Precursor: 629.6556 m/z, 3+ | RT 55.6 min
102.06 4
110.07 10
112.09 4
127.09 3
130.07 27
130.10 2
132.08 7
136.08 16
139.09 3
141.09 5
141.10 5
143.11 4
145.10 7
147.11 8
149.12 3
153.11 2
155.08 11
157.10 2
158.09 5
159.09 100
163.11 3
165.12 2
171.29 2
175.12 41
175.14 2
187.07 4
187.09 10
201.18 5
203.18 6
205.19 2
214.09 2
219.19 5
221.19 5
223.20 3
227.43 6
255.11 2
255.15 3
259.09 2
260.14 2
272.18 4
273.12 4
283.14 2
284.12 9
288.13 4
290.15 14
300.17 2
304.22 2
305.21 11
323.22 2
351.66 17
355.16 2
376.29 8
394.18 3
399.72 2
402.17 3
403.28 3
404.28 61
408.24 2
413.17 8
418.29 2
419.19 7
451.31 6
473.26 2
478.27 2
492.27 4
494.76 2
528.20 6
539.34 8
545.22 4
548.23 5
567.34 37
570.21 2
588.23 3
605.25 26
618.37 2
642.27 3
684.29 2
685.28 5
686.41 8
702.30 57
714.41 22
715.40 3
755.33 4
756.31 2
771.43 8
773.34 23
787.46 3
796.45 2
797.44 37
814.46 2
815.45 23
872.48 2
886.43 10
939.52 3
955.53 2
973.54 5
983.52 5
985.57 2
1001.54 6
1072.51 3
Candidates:
  [iTRAQ8plex]-VYFTWLAPGEEDR (99%)
Monoisotopic mass: 1885.9517 Da
Mass error: -3.6 ppm
Matched intensity: 74%
Residues the ladder does not order: none
Peak annotations:
imm E: 102.06
imm R-17: 112.09
internal PG-28: 127.09
imm Y: 136.08
internal PG: 155.08
y1-17: 158.09
imm W: 159.09
y1: 175.12
internal GE: 187.07
internal EE: 259.09
internal TW-28: 260.14
internal WL-28: 272.18
y2-17: 273.12
internal PGE: 284.12
internal TW: 288.13
y2: 290.15
internal WL: 300.17
y6^2+: 351.66
internal APGE: 355.16
a1: 376.29
y3-17: 402.17
b1: 404.28
internal PGEE: 413.17
y3: 419.19
internal PGEED: 528.20
a2: 539.34
y4: 548.23
b2: 567.34
y5-17: 588.23
y5: 605.25
y6-18: 684.29
y6-17: 685.28
a3: 686.41
y6: 702.30
b3: 714.41
y7-18: 755.33
y7-17: 756.31
y7: 773.34
b4-18: 797.44
b4: 815.45
y8: 886.43
a5: 973.54
b5-18: 983.52
b5: 1001.54
y9: 1072.51

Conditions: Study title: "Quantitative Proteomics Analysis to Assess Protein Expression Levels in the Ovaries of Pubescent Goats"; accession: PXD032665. The material is from Capra hircus. The digestion used trypsin. Measured on Q Exactive HF.